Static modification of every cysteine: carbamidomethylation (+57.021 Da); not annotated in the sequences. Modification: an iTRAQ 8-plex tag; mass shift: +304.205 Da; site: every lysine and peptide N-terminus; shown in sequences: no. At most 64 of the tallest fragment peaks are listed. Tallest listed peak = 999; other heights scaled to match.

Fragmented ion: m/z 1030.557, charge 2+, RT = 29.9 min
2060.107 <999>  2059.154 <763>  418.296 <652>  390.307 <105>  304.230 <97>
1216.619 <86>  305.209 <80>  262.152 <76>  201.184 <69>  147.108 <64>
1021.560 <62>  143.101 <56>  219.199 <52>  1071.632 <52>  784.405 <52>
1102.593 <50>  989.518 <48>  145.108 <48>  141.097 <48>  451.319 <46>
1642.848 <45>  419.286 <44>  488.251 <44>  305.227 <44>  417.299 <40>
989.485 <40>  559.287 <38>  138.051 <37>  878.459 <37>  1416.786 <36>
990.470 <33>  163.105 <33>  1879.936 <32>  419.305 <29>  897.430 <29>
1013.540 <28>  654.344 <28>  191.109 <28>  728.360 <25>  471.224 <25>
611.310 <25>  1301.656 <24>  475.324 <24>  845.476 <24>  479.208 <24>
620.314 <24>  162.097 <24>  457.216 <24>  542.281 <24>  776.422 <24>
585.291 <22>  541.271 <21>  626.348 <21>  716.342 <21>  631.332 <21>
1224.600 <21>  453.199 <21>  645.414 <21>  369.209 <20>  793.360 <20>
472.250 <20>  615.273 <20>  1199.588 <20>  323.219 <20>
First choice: IPETVNLPVYAAPESR
Conf.: 90%
Chemical formula: C86[13C]7H150N23[15N]O28 | Calculated mass: 2059.1257 Da | Matched intensity: 29% | Bonds covered: 7 of 15 | Order taken from the database: P2-V5, P8-A11, P13-E14, S15-R16
Labelled peaks:
- y_2, 262.152
- a_1, 390.307
- b_1, 418.296
- y_4-NH3, 471.224
- y_4, 488.251
- y_5-H2O, 541.271
- y_5, 559.287
- internal-PETVNL, 654.344
- y_9, 989.518
- precursor-H2O++, 1021.560
- b_7, 1071.632
- y_10, 1102.593
- y_11-NH3, 1199.588
- y_11, 1216.619
- y_15, 1642.848

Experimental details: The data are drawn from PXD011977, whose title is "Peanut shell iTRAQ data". The sample was sourced from Arachis hypogaea. The digesting enzyme was trypsin. Note that the instrument was TripleTOF 5600.